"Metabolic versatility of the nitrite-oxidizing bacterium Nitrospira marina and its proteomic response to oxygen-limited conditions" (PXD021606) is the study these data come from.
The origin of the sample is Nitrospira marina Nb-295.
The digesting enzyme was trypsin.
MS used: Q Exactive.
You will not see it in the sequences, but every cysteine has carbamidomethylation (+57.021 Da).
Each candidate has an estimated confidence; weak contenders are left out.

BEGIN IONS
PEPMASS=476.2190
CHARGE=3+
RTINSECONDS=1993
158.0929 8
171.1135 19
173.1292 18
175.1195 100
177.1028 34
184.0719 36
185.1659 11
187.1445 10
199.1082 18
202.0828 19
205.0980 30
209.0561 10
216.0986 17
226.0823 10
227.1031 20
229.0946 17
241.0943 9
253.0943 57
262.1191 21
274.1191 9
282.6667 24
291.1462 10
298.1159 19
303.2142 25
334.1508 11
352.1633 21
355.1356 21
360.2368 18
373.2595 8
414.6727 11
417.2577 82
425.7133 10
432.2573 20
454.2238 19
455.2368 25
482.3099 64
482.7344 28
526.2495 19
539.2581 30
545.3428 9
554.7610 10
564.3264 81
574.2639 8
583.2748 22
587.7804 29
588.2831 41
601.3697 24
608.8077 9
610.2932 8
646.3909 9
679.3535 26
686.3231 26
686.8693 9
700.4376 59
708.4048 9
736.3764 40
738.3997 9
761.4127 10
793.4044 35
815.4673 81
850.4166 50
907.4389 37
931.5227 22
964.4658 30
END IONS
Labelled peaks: 736.3764 (b8+); 793.4044 (b9+); 907.4389 (b10+); 454.2238 (b10++); 964.4658 (b11+); 482.7344 (b11++); 526.2495 (b12++); 554.7610 (b13++)
Shortlist: {"AGVLSNGHGNGSGNDA": "leaning"}